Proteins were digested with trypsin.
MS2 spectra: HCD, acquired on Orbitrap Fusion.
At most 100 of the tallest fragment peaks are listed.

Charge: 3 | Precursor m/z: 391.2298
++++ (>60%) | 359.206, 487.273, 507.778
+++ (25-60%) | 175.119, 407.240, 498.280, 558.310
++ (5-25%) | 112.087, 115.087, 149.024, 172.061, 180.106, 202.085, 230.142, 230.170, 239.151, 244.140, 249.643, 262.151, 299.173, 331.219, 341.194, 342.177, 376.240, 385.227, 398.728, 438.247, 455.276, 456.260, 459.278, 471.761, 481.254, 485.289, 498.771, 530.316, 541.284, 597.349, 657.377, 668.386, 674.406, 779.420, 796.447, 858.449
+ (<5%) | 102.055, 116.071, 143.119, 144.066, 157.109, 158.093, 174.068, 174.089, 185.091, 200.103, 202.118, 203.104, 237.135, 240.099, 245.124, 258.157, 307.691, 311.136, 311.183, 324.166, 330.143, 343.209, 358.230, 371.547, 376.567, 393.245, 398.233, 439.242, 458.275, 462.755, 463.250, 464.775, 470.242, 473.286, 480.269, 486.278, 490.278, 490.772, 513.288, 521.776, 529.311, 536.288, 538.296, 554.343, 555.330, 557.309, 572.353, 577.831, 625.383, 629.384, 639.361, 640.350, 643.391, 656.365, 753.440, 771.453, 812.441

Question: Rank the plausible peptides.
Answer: [TMT6plex]-EQAVRPSR
Reliability: firm, 99%

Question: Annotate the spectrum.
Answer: 487.27 (b2); 558.31 (b3); 407.24 (b5^2); 498.28 (y4-17); 175.12 (y1); 342.18 (y3-17); 597.35 (y5-17); 530.32 (a3); 668.39 (y6-17); 112.09 (immonium R-17); 657.38 (b4); 230.17 (tag ion); 796.45 (b5-17); 541.28 (b3-17); 341.19 (y3-18); 398.73 (b5-17^2); 262.15 (y2); 331.22 (a1); 385.23 (p-18^3); 459.28 (a2); 455.28 (internal QAVR); 180.11 (y3^2); 244.14 (y2-18); 299.17 (internal QAV); 249.64 (y4-17^2); 158.09 (y1-17); 245.12 (y2-17); 343.21 (y6^2); 470.24 (b2-17); 185.09 (internal PS); 640.35 (b4-17); 307.69 (y5^2); 629.38 (a4); 102.06 (immonium E); 490.28 (b7-18^2); 258.16 (y4^2); 157.11 (y1-18); 200.10 (internal QA); 490.77 (b7-17^2); 639.36 (b4-18)

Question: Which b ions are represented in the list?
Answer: b2, b3, b4 and b5.

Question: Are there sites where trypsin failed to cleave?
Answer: No missed cleavages.

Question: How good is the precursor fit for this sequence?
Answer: The computed m/z is 391.2297; the error is therefore +0.3 ppm.

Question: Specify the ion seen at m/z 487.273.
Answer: The m/z 487.273 peak is b2, meaning the first 2 residues (EQ), charge 1+.